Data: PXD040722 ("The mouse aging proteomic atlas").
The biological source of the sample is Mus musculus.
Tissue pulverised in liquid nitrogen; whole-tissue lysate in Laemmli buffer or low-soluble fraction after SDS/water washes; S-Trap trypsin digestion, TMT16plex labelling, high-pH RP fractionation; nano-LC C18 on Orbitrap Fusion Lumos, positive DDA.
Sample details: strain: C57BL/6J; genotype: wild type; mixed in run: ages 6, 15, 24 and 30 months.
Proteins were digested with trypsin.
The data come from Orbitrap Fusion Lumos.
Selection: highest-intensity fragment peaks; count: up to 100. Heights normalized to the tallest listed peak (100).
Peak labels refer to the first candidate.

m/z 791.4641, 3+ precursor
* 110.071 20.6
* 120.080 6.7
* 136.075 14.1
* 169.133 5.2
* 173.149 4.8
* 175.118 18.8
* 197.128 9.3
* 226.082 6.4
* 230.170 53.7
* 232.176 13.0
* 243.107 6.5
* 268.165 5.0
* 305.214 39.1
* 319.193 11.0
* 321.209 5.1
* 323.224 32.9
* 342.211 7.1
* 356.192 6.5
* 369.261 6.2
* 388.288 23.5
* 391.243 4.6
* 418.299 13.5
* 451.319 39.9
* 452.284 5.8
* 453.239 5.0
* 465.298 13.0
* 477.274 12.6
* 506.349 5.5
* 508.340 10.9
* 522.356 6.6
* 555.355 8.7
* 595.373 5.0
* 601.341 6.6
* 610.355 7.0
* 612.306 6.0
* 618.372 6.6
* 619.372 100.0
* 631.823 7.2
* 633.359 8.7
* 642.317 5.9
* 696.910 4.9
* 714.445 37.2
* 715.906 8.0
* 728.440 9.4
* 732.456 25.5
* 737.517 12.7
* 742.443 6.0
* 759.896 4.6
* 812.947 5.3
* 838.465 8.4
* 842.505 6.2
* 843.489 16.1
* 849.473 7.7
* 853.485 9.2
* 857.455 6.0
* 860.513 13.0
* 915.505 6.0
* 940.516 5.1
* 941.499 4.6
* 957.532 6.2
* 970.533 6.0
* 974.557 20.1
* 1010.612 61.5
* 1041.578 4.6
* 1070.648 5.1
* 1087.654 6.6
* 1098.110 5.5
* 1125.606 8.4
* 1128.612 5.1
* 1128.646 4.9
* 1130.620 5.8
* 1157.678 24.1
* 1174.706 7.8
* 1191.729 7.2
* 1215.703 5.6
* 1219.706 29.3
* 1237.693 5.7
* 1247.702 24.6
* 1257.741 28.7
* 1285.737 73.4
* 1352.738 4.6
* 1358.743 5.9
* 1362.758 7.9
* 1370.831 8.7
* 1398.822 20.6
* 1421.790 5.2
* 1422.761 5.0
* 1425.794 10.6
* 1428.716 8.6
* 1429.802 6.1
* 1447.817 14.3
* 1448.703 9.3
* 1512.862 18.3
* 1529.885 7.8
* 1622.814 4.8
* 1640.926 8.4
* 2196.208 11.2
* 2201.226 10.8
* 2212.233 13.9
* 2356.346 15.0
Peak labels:
451.319 y1+ +K[TMTpro]
508.340 y2+ +G
619.372 y3+ +E[Dehydrated]
732.456 y4+ +L
860.513 y5+ +Q
974.557 y6+ +N
1215.703 y8+ +QL
1362.758 y9+ +F
737.517 b1+ +[TMTpro]-K[TMTpro]
369.261 b1++
1010.612 b4+ +GTD
1157.678 b5+ +F
1285.737 b6+ +Q
1398.822 b7+ +L
1512.862 b8+ +N
1640.926 b9+ +Q
714.445 y4-H2O+
842.505 y5-H2O+
843.489 y5-NH3+
957.532 y6-NH3+
1257.741 a6+
1370.831 a7+
243.107 int NQ
356.192 int QLN
120.080 immonium F
305.214 intact tag
First choice: [TMTpro]-K[TMTpro]GTDFQLNQLE[Dehydrated]GK[TMTpro] (fairly confident)
PTMs: a TMTpro tag on the N-terminus, a TMTpro tag on K1, dehydration on E11 and a TMTpro tag on K13
Formula: C88[13C]21H177N21[15N]6O30
Calculated monoisotopic mass: 2371.3681 Da
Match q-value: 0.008
Order taken from the database: G2-D4